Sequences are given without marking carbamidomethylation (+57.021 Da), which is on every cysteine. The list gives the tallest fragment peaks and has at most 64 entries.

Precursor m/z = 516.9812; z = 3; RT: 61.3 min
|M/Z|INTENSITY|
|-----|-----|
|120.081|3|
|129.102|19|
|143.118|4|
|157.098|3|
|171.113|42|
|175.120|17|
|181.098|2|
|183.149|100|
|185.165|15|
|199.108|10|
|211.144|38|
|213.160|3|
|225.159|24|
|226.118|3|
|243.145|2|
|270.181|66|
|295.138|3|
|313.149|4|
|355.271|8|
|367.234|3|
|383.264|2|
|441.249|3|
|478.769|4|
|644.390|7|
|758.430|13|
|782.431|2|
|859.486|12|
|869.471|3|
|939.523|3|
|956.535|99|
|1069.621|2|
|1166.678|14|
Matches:
  LGVIPIPTNKPMIR [high, 99%]
Molecular formula: C71H125N19O17S; Error: -0.2 ppm; Explained intensity: 93%; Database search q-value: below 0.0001; Stretches of unproven order: L1-G2, K10-I13
Fragment assignments: 183.15 (internal-IP-CO), 956.54 (y8), 270.18 (b3), 171.11 (b2), 211.14 (internal-IP), 129.10 (internal-GV-CO), 175.12 (y1), 185.17 (internal-VI-CO), 1166.68 (y10), 758.43 (y6), 859.49 (y7), 199.11 (internal-PT), 355.27 (a4), 644.39 (y5), 313.15 (internal-PTN), 478.77 (y8²⁺), 143.12 (a2), 441.25 (internal-PTNK), 939.52 (y8-NH3), 295.14 (internal-PTN-H2O), 213.16 (internal-VI), 157.10 (internal-GV), 367.23 (internal-GVIP), 243.15 (internal-NK), 383.26 (b4), 1069.62 (y9), 181.10 (internal-PT-H2O)

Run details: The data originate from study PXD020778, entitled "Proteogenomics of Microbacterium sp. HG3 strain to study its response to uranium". The sample analysed here came from Microbacterium sp. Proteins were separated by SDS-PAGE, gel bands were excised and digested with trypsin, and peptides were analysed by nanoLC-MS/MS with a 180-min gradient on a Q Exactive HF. Recorded for this sample: strain: HG3. The peptides come from proteins digested with trypsin. For these measurements the instrument was Q Exactive HF.